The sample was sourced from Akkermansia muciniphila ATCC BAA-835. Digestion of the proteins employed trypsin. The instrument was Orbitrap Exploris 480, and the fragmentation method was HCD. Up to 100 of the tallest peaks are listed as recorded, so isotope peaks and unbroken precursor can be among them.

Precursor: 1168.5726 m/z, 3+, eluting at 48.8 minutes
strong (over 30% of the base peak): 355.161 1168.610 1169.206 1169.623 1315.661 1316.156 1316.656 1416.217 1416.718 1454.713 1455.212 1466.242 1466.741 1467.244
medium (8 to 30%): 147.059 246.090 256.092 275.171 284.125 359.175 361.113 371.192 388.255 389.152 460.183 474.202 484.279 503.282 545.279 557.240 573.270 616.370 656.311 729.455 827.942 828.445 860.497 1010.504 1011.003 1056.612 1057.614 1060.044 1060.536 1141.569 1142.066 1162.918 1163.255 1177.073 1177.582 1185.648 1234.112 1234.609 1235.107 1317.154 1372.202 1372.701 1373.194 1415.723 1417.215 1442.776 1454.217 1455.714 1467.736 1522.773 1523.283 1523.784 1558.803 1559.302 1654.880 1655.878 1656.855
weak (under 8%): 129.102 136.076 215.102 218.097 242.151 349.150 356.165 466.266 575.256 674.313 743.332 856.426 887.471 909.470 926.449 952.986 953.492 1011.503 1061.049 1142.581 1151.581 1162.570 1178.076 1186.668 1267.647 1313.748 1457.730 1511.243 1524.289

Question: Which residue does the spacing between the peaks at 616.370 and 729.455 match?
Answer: That is a gap of 113.085, so it matches leucine or isoleucine (L/I) (residue mass 113.084).

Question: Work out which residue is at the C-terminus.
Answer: Lysine, symbol K.

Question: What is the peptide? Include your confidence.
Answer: {"VDC(+71.04)ALTSLYNAYVDSYPDEKEPVMLIDIGAK": "90%"}

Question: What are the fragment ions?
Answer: 129.102 [y1-H2O] | 136.076 [imm(Y)] | 215.102 [b2] | 218.097 [internal C(+71.04)A-CO] | 242.151 [internal IGA] | 246.090 [internal C(+71.04)A] | 275.171 [y3] | 349.150 [internal YNA] | 359.175 [internal C(+71.04)AL] | 388.255 [y4] | 389.152 [b3] | 460.183 [b4] | 474.202 [internal DC(+71.04)AL] | 503.282 [y5] | 545.279 [a5] | 573.270 [b5] | 616.370 [y6] | 656.311 [b6-H2O] | 674.313 [b6] | 729.455 [y7] | 743.332 [b7-H2O] | 827.942 [y15^2] | 828.445 [y15^2 M+1] | 856.426 [b8-H2O] | 860.497 [y8] | 909.470 [y16^2] | 952.986 [y17^2] | 953.492 [y17^2 M+1] | 1010.504 [y18^2] | 1011.003 [y18^2 M+1] | 1011.503 [y18^2 M+2] | 1056.612 [y10] | 1057.614 [y10 M+1] | 1060.044 [y19^2] | 1060.536 [y19^2 M+1] | 1141.569 [y20^2] | 1142.066 [y20^2 M+1] | 1162.570 [precursor-H2O^3] | 1177.073 [y21^2] | 1177.582 [y21^2 M+1] | 1178.076 [y21^2 M+2] | 1185.648 [y11] | 1234.112 [y22^2] | 1234.609 [y22^2 M+1] | 1235.107 [y22^2 M+2] | 1313.748 [y12] | 1315.661 [y23^2] | 1316.156 [y23^2 M+1] | 1316.656 [y23^2 M+2] | 1317.154 [y23^2 M+3] | 1372.202 [y24^2] | 1372.701 [y24^2 M+1] | 1373.194 [y24^2 M+2] | 1415.723 [y25^2] | 1416.217 [y25^2 M+1] | 1416.718 [y25^2 M+2] | 1417.215 [y25^2 M+3] | 1442.776 [y13] | 1457.730 [y26-NH3^2] | 1466.242 [y26^2] | 1466.741 [y26^2 M+1] | 1467.244 [y26^2 M+2] | 1467.736 [y26^2 M+3] | 1522.773 [y27^2] | 1523.283 [y27^2 M+1] | 1523.784 [y27^2 M+2] | 1524.289 [y27^2 M+3] | 1654.880 [y15] | 1655.878 [y15 M+1]

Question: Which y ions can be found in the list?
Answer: y3, y4, y5, y6, y7, y8, y10, y11, y12, y13, y15, y16, y17, y18, y19, y20, y21, y22, y23, y24, y25, y26 and y27.